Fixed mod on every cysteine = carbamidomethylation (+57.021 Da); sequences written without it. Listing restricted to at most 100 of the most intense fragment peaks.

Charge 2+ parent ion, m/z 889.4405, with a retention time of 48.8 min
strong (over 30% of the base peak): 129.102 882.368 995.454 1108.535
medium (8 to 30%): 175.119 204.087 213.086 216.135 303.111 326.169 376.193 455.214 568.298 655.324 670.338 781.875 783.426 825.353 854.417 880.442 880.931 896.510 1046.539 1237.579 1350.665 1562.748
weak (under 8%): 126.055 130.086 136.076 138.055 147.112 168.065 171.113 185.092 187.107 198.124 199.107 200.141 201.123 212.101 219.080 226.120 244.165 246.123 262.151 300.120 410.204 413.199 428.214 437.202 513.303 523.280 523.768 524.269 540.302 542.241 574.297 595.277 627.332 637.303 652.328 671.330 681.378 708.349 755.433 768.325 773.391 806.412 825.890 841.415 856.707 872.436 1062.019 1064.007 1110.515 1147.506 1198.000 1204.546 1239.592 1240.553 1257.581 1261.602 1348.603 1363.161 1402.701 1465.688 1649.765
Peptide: KSPDLEIIGGGGYDNSR
Conf.: 99%
Mods: none
Mass error: +1.2 ppm
Explained intensity: 71%
Cleavages seen: 13 of 16
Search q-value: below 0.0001
Protein: Multifunctional fusion protein (A0A7M7LJ07)
Organism: Nasonia vitripennis
Neutral mass: 1776.866 Da
Matched peaks: 175.12 y(1), 262.15 y(2), 376.19 y(3), 768.33 y(7), 825.35 y(8), 882.37 y(9), 995.45 y(10), 1108.54 y(11), 1237.58 y(12), 1350.67 y(13), 1465.69 y(14), 1562.75 y(15), 781.88 y(15) 2+, 1649.77 y(16), 216.14 b(2), 428.21 b(4), 670.34 b(6), 783.43 b(7), 896.51 b(8), 1402.70 b(14), 198.12 b(2)-H2O, 199.11 b(2)-NH3, 410.20 b(4)-H2O, 523.28 b(5)-H2O, 524.27 b(5)-NH3, 652.33 b(6)-H2O, 755.43 a(7), 880.44 precursor-H2O 2+, 880.93 precursor-NH3 2+, 171.11 internal-IG, 185.09 internal-SP, 213.09 internal-PD, 300.12 internal-SPD, 326.17 internal-PDL, 455.21 internal-PDLE, 568.30 internal-PDLEI, 681.38 internal-PDLEII, 136.08 imm Y

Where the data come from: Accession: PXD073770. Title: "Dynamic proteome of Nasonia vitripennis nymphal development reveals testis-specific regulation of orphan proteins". Species of origin: Nasonia vitripennis. enzyme=trypsin. Data acquired on Q Exactive HF.